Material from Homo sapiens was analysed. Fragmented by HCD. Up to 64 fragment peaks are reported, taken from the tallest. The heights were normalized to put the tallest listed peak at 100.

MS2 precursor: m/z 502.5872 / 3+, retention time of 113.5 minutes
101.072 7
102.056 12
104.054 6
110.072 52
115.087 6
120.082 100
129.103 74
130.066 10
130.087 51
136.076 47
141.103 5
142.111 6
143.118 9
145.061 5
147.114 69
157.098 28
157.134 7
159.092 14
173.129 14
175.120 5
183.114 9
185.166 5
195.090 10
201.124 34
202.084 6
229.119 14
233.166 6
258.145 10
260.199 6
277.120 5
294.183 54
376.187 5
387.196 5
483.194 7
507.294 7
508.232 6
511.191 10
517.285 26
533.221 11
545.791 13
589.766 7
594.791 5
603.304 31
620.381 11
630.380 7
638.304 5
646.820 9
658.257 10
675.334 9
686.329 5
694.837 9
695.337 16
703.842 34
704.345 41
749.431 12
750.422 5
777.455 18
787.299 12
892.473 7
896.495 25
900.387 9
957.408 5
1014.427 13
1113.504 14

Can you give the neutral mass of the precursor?
1504.740 Da, where the mass equals 3 times (m/z − 1.00728).

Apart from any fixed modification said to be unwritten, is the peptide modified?
Yep: deamidation on N5.

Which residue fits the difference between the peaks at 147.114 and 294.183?
The distance between the peaks is 147.069, which fits the residue mass of phenylalanine (F), 147.068.

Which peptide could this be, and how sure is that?
VGGSN(deam)GHFELNVFK
Match confidence: high

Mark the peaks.
102.056 is imm. E; 110.072 is imm. H; 120.082 is imm. F; 129.103 is a2; 130.087 is y1-NH3; 145.061 is int GS; 147.114 is y1; 157.098 is b2; 195.090 is int GH; 202.084 is int GGS; 277.120 is int FE; 294.183 is y2; 507.294 is y4; 517.285 is y8++; 545.791 is y9++; 594.791 is y10-NH3++; 603.304 is y10++; 620.381 is y5; 638.304 is y11-NH3++; 646.820 is y11++; 675.334 is y12++; 694.837 is y13-H2O++; 703.842 is y13++; 704.345 is y13++ isotope; 896.495 is y7; 1113.504 is b11